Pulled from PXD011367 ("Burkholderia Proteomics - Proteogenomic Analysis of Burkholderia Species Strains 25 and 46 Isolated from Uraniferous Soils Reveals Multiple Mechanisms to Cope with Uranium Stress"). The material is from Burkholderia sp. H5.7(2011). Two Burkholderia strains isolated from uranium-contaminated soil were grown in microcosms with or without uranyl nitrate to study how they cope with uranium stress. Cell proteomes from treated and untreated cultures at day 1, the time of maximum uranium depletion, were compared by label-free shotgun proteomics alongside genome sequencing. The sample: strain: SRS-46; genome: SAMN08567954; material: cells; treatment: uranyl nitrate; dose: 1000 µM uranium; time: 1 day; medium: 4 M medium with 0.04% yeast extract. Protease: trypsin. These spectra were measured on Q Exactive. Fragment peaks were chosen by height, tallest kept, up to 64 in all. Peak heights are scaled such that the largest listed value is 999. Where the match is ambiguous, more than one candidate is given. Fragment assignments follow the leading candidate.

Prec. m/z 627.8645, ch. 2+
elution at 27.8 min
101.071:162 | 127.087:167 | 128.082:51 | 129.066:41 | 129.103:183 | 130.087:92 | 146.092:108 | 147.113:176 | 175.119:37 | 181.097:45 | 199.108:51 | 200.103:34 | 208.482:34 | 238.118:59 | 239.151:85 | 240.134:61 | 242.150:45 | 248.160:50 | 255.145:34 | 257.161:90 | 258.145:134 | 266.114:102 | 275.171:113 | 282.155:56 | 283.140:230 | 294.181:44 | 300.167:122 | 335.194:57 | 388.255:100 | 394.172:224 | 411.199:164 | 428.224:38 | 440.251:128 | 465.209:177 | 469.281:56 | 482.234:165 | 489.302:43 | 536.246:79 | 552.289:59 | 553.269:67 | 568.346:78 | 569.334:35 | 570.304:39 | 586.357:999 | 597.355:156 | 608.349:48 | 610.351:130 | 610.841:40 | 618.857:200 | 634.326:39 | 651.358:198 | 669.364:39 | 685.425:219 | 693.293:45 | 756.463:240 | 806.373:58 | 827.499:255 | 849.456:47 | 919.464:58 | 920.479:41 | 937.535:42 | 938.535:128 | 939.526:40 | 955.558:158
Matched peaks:
- y1, 147.113
- y2, 275.171
- y3, 388.255
- y4, 489.302
- y5, 586.357
- y6, 685.425
- y7, 756.463
- y8, 827.499
- y9, 955.558
- b2, 300.167
- b3, 428.224
- b5, 570.304
- b6, 669.364
- y1-H2O, 129.103
- y1-NH3, 130.087
- y2-H2O, 257.161
- y2-NH3, 258.145
- y5-H2O, 568.346
- y5-NH3, 569.334
- y9-NH3, 938.535
- y9-H2O²⁺, 469.281
- b2-H2O, 282.155
- b2-NH3, 283.140
- b3-NH3, 411.199
- b4-NH3, 482.234
- b5-H2O, 552.289
- b5-NH3, 553.269
- b6-H2O, 651.358
- b8-H2O, 849.456
- a1, 101.071
- parent-H2O²⁺, 618.857
- int. PT-H2O, 181.097
- int. PT, 199.108
- int. QA, 200.103
- int. LQ, 242.150
- int. PTLQ, 440.251
Putative peptide: QK[Carbamyl]QAAVPTLQK, strong
Molecular formula: C54H95N17O17; Calculated monoisotopic mass: 1253.7092 Da; Explained intensity: 70%; Precursor neutral mass: 1253.714 Da